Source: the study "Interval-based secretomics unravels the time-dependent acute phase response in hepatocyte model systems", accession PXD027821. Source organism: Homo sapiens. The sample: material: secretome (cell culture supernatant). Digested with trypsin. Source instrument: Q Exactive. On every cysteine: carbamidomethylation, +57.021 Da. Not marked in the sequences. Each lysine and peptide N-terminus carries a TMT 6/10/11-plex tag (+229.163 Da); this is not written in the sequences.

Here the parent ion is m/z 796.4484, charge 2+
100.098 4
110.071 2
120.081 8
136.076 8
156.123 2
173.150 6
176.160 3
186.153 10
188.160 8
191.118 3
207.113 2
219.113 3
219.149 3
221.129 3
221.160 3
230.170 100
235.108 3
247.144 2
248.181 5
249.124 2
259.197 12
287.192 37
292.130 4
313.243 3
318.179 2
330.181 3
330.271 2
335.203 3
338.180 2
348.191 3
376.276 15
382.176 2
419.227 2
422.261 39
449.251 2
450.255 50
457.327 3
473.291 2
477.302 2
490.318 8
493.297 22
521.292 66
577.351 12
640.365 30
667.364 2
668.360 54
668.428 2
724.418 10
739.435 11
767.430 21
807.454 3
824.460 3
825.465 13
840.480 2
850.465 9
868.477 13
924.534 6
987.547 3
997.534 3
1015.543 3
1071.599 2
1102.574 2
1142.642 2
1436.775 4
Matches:
#1 GYAFVTFSNK | 0.99
Modifications: only the fixed ones
Molecular formula: C70[13C]8H116N14[15N]2O19
Monoisotopic mass: 1590.8812 Da
Error: +0.7 ppm
Matched intensity: 89%
Bonds covered: 9 of 9
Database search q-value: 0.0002
From protein: APOBEC1 complementation factor (A1CF, Q9NQ94)
Protein's organism: Homo sapiens
Peak identities:
100.098 4 unassigned
110.071 2 unassigned
120.081 8 imm. F
136.076 8 imm. Y
156.123 2 unassigned
173.150 6 unassigned
176.160 3 unassigned
186.153 10 unassigned
188.160 8 unassigned
191.118 3 AF-CO internal
207.113 2 YA-CO internal
219.113 3 AF internal
219.149 3 FV-CO internal
221.129 3 TF-CO internal
221.160 3 unassigned
230.170 100 tag ion
235.108 3 YA internal
247.144 2 FV internal
248.181 5 unassigned
249.124 2 TF internal
259.197 12 a1
287.192 37 b1
292.130 4 unassigned
313.243 3 unassigned
318.179 2 AFV internal
330.181 3 FVT-H2O internal
330.271 2 unassigned
335.203 3 unassigned
338.180 2 unassigned
348.191 3 FVT internal
376.276 15 y1
382.176 2 YAF internal
419.227 2 AFVT internal
422.261 39 a2
449.251 2 unassigned
450.255 50 b2
457.327 3 unassigned
473.291 2 y2-NH3
477.302 2 unassigned
490.318 8 y2
493.297 22 a3
521.292 66 b3
577.351 12 y3
640.365 30 a4
667.364 2 unassigned
668.360 54 b4
668.428 2 unassigned
724.418 10 y4
739.435 11 a5
767.430 21 b5
807.454 3 y5-H2O
824.460 3 unassigned
825.465 13 y5
840.480 2 a6
850.465 9 b6-H2O
868.477 13 b6
924.534 6 y6
987.547 3 a7
997.534 3 b7-H2O
1015.543 3 b7
1071.599 2 y7
1102.574 2 b8
1142.642 2 y8
1436.775 4 unassigned